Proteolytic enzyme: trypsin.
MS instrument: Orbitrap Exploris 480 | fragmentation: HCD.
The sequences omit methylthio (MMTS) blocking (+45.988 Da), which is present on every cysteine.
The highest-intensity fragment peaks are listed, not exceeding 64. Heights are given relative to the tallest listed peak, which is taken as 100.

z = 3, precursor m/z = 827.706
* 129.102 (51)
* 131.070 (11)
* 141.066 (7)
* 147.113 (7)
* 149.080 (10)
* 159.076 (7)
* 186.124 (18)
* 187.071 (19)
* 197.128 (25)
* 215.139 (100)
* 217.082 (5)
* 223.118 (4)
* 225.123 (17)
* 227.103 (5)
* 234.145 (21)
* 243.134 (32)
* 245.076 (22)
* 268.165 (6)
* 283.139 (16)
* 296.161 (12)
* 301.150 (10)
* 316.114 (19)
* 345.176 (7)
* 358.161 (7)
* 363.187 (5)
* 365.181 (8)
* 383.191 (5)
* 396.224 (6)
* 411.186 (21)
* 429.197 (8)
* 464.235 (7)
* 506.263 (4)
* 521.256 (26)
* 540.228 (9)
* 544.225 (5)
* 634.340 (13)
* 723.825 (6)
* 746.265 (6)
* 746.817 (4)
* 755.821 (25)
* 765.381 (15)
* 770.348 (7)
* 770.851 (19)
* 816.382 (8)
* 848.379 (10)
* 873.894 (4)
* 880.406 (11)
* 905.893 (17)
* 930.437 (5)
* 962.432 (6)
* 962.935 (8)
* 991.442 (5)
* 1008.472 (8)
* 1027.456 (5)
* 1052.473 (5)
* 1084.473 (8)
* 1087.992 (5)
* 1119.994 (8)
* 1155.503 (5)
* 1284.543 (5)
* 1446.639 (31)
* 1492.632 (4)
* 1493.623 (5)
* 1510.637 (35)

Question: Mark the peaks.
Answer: y1 +K (147.113) | y2 +S (234.145) | y3 +E (363.187) | y4 +T (464.235) | y5 +G (521.256) | y6 +L (634.340) | y7 +M (765.381) | y7++ (383.191) | y8 +D (880.406) | y9 +Q (1008.472) | y10 +M[Oxidation] (1155.503) | y11 +E (1284.543) | y13 +PE (1510.637) | y13++ (755.821) | y15++ +GK (848.379) | y16++ +D (905.893) | y17++ +L (962.432) | y19++ +DE (1084.473) | y20++ +A (1119.994) | b2 +EL (243.134) | b4 +AD (429.197) | y1-H2O (129.102) | y3-H2O (345.176) | y9-NH3 (991.442) | y13-CH4SO (1446.639) | y13-H2O (1492.632) | y13-NH3 (1493.623) | y13-CH4SO++ (723.825) | y13-H2O++ (746.817) | y15-CH4SO++ (816.382) | y16-CH4SO++ (873.894) | y17-CH4SO++ (930.437) | y19-CH4SO++ (1052.473) | y20-CH4SO++ (1087.992) | b2-H2O (225.123) | b3-H2O (296.161) | b4-H2O (411.186) | b5-H2O (540.228) | a2 (215.139) | int. GT-H2O (141.066) | int. GT (159.076) | int. GK (186.124) | int. AD (187.071) | int. ES (217.082) | int. PE (227.103) | int. DE (245.076) | int. DGK (301.150) | int. ADE (316.114) | int. DEL (358.161) | int. PEEM[Oxidation]QD (746.265) | y17++ 13C (962.935)

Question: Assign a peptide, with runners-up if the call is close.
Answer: ELADELDGKPEEM[Oxidation]QDMLGTESK
Probability correct: 99%

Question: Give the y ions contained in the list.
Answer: y1, y2, y3, y4, y5, y6, y7, y8, y9, y10, y11, y13, y15, y16, y17, y19 and y20.

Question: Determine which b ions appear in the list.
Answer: b2 and b4.

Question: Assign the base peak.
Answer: Ion: a2. m/z: 215.139. Corresponds to the first 2 residues (EL), charge 1+, minus CO.